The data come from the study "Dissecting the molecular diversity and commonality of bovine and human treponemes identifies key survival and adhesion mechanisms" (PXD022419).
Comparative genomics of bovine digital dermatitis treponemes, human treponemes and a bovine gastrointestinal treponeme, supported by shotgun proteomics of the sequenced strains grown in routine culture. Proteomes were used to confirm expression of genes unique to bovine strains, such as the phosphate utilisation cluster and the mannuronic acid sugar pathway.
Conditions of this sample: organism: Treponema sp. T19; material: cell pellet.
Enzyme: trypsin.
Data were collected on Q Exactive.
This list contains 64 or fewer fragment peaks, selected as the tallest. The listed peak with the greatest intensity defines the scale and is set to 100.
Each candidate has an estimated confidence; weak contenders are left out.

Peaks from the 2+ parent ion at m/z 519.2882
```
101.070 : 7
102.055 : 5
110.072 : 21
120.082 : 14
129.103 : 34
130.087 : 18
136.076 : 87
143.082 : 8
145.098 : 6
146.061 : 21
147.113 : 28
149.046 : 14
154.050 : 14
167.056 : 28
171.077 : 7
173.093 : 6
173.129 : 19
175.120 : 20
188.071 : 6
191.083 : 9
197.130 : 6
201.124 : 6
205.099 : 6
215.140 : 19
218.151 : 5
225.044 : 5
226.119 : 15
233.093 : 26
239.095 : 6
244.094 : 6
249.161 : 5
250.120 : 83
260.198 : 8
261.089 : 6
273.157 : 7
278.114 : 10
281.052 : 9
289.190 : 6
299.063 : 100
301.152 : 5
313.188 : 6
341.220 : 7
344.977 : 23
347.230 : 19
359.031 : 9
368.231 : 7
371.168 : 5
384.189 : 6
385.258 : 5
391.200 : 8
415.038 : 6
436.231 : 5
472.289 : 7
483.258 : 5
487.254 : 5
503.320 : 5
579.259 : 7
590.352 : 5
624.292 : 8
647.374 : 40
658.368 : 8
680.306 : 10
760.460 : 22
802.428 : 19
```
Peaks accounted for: 147.11 (y_1+ +K), 260.20 (y_2+ +I), 347.23 (y_3+ +S), 503.32 (y_5+ +GV), 590.35 (y_6+ +S), 647.37 (y_7+ +G), 760.46 (y_8+ +L), 278.11 (b_2+ +NY), 391.20 (b_3+ +L), 129.10 (y_1-H2O+), 130.09 (y_1-NH3+), 261.09 (b_2-NH3+), 250.12 (a_2+), 301.15 (internal GSGV), 136.08 (imm. Y)
Call: NYLGSGVSIK
Certainty: high
Modifications: none
Elemental formula: C46H76N12O15
Intensity explained: 40%
Specificity: one end was not made by the enzyme
Residues whose order the peaks leave open: N1-Y2, G6-V7